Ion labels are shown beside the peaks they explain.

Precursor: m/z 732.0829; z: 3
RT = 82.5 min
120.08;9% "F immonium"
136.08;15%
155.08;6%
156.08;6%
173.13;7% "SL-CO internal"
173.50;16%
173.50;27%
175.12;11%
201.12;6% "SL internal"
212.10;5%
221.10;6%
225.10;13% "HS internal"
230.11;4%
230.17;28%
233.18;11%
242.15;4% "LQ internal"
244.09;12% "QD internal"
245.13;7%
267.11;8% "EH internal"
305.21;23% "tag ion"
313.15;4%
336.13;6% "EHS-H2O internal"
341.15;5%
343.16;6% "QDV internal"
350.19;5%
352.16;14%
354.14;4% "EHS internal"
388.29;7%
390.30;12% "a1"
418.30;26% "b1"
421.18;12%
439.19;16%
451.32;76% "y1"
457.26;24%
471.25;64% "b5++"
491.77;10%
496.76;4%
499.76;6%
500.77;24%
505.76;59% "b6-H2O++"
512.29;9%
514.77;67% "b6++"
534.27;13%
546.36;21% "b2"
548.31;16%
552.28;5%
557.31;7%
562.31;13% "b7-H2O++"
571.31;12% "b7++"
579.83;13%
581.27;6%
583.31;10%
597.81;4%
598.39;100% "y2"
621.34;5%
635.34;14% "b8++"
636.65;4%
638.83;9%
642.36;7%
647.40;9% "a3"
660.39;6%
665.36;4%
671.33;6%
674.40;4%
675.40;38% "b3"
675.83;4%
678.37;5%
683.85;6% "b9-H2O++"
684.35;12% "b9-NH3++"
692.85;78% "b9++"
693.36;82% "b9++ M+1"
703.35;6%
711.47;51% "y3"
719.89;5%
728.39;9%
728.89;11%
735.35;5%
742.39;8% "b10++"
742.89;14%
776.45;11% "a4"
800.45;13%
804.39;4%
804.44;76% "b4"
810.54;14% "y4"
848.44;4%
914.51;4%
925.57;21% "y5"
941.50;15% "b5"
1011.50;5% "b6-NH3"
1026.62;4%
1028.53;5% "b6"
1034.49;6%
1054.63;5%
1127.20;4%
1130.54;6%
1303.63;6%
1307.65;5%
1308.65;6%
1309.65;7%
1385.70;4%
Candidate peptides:
* [+304.2071]-LQEEHSLQDVIFK[+304.2071] - 0.99
Modifications: a TMTpro tag on the N-terminus and a TMTpro tag on K13
Precursor mass error: -1.0 ppm
Bonds covered: 12 of 12
Taxon: Rattus norvegicus
Residues the ladder does not order: none

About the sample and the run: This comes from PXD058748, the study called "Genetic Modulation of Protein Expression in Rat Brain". Organism of origin: Rattus norvegicus. The sample: material: whole brain. Digested with trypsin. Peptides were fragmented with HCD and the spectra were recorded on Orbitrap Fusion.